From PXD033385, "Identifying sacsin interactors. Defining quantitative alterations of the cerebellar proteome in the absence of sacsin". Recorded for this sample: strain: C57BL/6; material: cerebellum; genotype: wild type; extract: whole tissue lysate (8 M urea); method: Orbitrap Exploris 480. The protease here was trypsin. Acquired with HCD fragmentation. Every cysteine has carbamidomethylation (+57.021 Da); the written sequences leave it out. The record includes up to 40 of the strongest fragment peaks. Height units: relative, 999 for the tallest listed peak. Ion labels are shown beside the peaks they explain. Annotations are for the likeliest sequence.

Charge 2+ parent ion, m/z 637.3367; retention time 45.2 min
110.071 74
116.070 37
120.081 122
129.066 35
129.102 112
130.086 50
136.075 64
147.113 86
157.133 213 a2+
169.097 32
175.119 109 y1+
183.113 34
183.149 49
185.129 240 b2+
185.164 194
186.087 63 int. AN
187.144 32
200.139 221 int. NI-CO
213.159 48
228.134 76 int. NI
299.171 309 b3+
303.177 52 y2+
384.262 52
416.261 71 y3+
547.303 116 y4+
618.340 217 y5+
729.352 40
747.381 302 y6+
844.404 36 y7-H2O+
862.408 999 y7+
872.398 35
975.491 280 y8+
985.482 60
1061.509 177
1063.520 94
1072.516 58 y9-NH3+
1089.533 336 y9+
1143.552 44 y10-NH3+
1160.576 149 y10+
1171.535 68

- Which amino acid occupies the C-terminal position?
  It is arginine (R).

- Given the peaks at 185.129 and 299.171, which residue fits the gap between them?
  That is a gap of 114.042, so it matches asparagine (N) (residue mass 114.043).

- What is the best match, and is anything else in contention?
  LANIDEAMLQR
Confidence: strong

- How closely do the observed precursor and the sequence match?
  theoretical_mz=637.3321; error=+7.2 ppm.

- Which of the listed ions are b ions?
  b2 and b3.